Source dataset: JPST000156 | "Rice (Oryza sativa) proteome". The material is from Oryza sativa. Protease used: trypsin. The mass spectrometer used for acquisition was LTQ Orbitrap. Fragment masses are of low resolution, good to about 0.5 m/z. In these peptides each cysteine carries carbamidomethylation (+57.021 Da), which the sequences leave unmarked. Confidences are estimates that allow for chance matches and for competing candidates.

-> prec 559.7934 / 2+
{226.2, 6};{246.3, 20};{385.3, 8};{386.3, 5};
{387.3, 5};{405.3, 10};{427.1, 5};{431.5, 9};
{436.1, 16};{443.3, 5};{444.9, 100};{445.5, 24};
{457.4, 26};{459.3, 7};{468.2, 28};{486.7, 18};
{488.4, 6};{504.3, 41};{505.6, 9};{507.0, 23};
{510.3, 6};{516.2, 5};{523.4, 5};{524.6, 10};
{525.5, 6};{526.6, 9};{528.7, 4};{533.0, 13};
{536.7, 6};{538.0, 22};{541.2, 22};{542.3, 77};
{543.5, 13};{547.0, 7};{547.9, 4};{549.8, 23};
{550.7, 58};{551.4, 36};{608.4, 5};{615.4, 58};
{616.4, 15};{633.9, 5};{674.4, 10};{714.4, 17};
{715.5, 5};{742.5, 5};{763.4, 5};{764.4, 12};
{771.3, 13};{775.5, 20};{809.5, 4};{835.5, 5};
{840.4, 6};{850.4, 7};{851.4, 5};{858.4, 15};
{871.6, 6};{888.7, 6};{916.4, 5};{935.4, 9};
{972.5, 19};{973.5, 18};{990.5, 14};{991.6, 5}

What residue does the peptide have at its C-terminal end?
Lysine (K)

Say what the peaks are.
y4	405.3
y5 +V	504.3
y7 +RD	775.5
y8 +I	888.7
y8 2+	444.9
b5	615.4
b6 +V	714.4
b7 +G	771.3
b8 +S	858.4
b9 +N	972.5
y8-NH3	871.6
b8-H2O	840.4
precursor-H2O 2+	550.7
b5 M+1	616.4
b6 M+1	715.5

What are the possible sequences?
TEIRDVGSNK (0.99)

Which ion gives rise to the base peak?
The peak at m/z 444.9 is the ion y8 2+, which here means the last 8 residues (IRDVGSNK), charge 2+.

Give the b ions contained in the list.
b5, b6, b7, b8 and b9.

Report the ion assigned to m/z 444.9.
It is y8 2+ at m/z 444.9: the last 8 residues (IRDVGSNK), charge 2+.